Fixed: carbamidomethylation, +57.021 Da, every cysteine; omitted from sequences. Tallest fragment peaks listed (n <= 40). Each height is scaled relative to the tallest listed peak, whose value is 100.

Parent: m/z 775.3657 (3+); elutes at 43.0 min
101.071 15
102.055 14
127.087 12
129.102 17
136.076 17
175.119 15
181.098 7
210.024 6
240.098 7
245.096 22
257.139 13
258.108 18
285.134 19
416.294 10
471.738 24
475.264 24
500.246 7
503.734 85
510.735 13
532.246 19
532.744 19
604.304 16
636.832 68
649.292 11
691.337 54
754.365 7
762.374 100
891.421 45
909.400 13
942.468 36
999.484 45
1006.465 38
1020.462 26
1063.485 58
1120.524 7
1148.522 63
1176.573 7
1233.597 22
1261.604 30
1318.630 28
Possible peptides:
#1 AYREELEEQLGPM(ox)ASETQAR	99%
PTMs: oxidation on M13
Calculated mass: 2323.0750 Da
Explained intensity: 83%
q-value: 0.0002
Protein: Apolipoprotein E (NOP53, A0ABI7Y5R7)
Protein positions: 304-323
Neutral mass: 2323.075 Da
Ion assignments: 101.071 = Imm-Q; 102.055 = Imm-E; 136.076 = Imm-Y; 175.119 = y1; 240.098 = internal EQ-H2O; 245.096 = internal PM(ox); 258.108 = internal EQ; 471.738 = y9-CH4SO^2; 475.264 = y4; 500.246 = y10-CH4SO^2; 503.734 = y9^2; 510.735 = b8^2; 532.246 = y10^2; 532.744 = y10^2 13C; 604.304 = y5; 649.292 = b5; 691.337 = y6; 762.374 = b6; 891.421 = b7; 909.400 = y8; 942.468 = y9-CH4SO; 999.484 = y10-CH4SO; 1006.465 = y9; 1020.462 = b8; 1063.485 = y10; 1120.524 = a9; 1148.522 = b9; 1176.573 = y11; 1261.604 = b10; 1318.630 = b11

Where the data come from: The sample originates from Felis catus. Proteolysis: trypsin. Peptides were fragmented with HCD and the spectra were recorded on Q Exactive.